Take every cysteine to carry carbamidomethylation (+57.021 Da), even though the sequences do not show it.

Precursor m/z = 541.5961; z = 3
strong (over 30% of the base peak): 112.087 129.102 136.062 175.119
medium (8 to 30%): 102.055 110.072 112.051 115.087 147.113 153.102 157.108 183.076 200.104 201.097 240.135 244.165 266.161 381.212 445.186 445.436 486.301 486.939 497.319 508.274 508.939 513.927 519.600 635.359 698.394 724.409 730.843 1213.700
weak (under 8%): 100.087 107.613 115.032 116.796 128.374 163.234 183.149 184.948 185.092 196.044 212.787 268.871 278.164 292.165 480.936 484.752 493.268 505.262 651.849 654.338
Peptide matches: none found
Observed mass: 1621.766 Da

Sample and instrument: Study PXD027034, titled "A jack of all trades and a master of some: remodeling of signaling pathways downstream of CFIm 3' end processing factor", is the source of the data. Organism: Homo sapiens. Recorded for this sample: material: cultured cells (cell line). Tandem mass spectra were obtained on Q Exactive HF.